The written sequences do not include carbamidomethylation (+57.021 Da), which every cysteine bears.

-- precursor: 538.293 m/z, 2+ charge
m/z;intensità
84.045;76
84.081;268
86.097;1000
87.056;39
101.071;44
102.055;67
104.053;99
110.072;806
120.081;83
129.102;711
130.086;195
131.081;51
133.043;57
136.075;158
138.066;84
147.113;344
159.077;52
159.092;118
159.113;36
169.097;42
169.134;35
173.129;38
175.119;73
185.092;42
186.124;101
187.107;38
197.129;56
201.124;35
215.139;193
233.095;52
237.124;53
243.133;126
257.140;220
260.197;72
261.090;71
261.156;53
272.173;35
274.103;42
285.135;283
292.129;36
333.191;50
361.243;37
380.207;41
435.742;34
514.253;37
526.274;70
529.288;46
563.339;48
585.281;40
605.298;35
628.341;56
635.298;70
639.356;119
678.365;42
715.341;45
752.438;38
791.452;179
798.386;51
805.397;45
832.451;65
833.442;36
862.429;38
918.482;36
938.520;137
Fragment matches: imm L/I = 86.097, imm H = 110.072, y1-H2O = 129.102, y1 = 147.113, b2 = 285.135, imm K-NH3 = 84.081, a2 = 257.140, y1-NH3 = 130.086, int(TL) = 215.139, y7 = 791.452, y8 = 938.520, imm F = 120.081, y2 = 260.197, int(TL-H2O) = 197.129, b7-H2O = 798.386, y5 = 563.339, parent-H2O 2+ = 529.288, b6 = 715.341, y6 = 678.365, b3-H2O = 380.207, y3 = 361.243
Top candidate: HFLDTTTLK
Chance of being right: 99%
Elemental formula: C49H78N12O15 | Calculated mass: 1074.5710 Da | Bond coverage: 7 of 8 | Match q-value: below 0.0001 | Taxon: Nematostella vectensis | Neutral mass: 1074.571 Da

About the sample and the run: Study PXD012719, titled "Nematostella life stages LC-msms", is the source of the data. Sample species: Nematostella vectensis. Cleavage enzyme: trypsin. Instrument: Q Exactive; fragmentation: HCD.